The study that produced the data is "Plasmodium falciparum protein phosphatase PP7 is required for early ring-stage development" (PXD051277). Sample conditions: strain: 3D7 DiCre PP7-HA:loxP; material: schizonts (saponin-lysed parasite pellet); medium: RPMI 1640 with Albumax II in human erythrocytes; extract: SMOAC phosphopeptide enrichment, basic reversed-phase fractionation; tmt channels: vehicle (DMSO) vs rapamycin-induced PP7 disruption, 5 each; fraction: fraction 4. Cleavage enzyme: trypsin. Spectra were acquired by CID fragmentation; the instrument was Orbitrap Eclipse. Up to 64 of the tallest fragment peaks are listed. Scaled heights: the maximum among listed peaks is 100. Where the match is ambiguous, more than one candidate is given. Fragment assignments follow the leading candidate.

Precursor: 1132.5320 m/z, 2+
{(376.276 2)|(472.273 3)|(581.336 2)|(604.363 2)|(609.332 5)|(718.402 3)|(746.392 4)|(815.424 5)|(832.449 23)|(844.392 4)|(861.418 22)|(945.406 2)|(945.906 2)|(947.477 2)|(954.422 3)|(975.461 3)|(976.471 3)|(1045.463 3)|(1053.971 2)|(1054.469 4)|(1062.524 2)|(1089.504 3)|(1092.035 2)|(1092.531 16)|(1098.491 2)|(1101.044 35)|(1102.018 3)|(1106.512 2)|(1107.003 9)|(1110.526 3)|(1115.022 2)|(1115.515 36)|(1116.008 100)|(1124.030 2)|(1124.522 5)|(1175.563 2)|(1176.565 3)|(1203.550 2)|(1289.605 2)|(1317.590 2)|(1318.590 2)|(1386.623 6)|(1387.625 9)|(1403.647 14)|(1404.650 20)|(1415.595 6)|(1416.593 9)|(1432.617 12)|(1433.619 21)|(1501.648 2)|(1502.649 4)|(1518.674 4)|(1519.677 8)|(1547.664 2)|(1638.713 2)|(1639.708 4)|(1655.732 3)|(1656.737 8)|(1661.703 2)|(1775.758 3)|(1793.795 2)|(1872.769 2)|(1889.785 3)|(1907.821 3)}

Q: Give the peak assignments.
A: y1 (376.276) | y3 (604.363) | y4 (718.402) | y5 (832.449) | y6 (947.477) | y8 (1175.563) | y9 (1289.605) | y10 (1403.647) | y11 (1518.674) | y12 (1655.732) | b2 (472.273) | b3 (609.332) | b4 (746.392) | b5 (861.418) | b6 (975.461) | b7 (1089.504) | b8 (1203.550) | b9 (1317.590) | b10 (1432.617) | y5-NH3 (815.424) | y10-NH3 (1386.623) | y11-NH3 (1501.648) | y12-NH3 (1638.713) | y13-NH3 (1775.758) | y14-NH3²⁺ (945.406) | b5-NH3 (844.392) | b10-NH3 (1415.595) | a3 (581.336) | y14-NH3²⁺ 13C (945.906) | b6 13C (976.471) | b9 13C (1318.590) | y10-NH3 13C (1387.625) | y10 13C (1404.650) | b10-NH3 13C (1416.593) | y11-NH3 13C (1502.649) | y12-NH3 13C (1639.708)

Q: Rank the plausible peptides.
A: [TMT6plex]-QNHHDNNNNDNNNNK[TMT6plex] (99%)

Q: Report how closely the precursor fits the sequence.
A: theoretical_mz=1132.5313; error=+0.6 ppm.